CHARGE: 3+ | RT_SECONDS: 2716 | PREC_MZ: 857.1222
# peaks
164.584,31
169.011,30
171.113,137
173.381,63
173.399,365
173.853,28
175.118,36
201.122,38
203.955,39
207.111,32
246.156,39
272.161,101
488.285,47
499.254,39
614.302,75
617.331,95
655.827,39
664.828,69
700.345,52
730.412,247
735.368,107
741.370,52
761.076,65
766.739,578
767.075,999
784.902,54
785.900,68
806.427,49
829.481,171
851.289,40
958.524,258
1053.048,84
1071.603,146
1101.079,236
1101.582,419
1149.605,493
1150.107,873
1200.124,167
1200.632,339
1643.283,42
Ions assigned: [(175.118, "y1"), (246.156, "y2"), (488.285, "y4"), (617.331, "y5"), (730.412, "y6"), (829.481, "y7"), (958.524, "y8"), (1071.603, "y9"), (1200.632, "y10"), (1101.079, "y19++"), (1149.605, "y20++"), (766.739, "y20+++"), (1200.124, "y21++"), (171.113, "b2"), (272.161, "b3"), (806.427, "b15++"), (741.370, "b14-NH3++"), (700.345, "PSFRPD internal"), (767.075, "y20+++ 13C"), (1101.582, "y19++ 13C"), (1150.107, "y20++ 13C")]
Top hit: AVTPPSFRPDVTTEIEVIEEIAR
P(correct): 99%
Alternatives: none found
PTMs: none
Precursor error: +0.5 ppm
Share of listed intensity explained: 81%
Species: Ferrimicrobium acidiphilum
Measured neutral mass: 2568.345 Da
Order taken from the database: A1-V2, P5-T13, E20-I21

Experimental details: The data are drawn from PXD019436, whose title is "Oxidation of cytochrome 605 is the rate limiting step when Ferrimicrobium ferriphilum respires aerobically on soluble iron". Organism of origin: Ferrimicrobium acidiphilum DSM 19497. Recorded for this sample: run type: fraction series; strain: DSM 19497; material: cells; fraction: basic reverse phase fraction 09. Proteins were proteolysed with trypsin. The mass spectrometer used was Orbitrap Fusion, with HCD as the fragmentation method.